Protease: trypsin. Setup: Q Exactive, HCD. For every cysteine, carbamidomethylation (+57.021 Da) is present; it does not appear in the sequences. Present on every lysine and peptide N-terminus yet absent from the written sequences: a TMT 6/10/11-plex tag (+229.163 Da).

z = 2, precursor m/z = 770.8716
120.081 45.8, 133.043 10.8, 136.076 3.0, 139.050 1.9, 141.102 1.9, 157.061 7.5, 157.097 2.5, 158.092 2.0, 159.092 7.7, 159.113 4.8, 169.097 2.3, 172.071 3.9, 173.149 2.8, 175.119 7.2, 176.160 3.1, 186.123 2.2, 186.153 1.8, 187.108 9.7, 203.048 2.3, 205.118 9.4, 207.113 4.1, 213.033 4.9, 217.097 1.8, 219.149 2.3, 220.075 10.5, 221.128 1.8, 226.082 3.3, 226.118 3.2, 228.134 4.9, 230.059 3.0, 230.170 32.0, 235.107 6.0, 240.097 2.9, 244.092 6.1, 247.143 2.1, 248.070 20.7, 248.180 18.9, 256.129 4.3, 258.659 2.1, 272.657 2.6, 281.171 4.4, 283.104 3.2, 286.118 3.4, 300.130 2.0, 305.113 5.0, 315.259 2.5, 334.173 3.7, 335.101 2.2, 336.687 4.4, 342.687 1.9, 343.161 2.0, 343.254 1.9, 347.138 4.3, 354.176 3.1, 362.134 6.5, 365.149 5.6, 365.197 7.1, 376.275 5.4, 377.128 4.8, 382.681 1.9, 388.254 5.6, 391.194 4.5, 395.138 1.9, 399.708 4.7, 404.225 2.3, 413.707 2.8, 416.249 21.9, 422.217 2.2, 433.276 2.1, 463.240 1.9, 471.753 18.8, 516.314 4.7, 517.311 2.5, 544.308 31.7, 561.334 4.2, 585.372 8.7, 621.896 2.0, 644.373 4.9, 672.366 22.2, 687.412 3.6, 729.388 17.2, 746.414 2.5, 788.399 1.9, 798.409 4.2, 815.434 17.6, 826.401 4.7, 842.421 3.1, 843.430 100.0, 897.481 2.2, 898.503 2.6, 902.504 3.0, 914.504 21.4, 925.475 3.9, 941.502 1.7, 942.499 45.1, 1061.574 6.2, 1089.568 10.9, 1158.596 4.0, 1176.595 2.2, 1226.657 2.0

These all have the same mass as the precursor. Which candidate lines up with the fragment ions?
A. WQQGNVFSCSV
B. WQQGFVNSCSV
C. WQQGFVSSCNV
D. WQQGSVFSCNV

WQQGNVFSCSV (A).

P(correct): 99%
Fragment matches:
120.08	immonium F
133.04	immonium C(cam)
159.09	immonium W
172.07	internal GN
187.11	y2-H2O+
205.12	y2+
207.11	internal FS-CO
217.10	internal FS-H2O
219.15	internal VF-CO
220.08	internal SC-CO
230.06	internal SC-H2O
230.17	whole tag
235.11	internal FS
247.14	internal VF
248.07	internal SC
300.13	internal QGN
334.17	internal VFS
335.10	internal SCS
347.14	y3-H2O+
365.15	y3+
377.13	internal FSC-H2O
388.25	a1+
395.14	internal FSC
416.25	b1+
516.31	a2+
544.31	b2+
644.37	a3+
672.37	b3+
729.39	b4+
815.43	a5+
826.40	b5-NH3+
843.43	b5+
914.50	a6+
925.48	b6-NH3+
942.50	b6+
1061.57	a7+
1089.57	b7+
1158.60	b8-H2O+
1176.60	b8+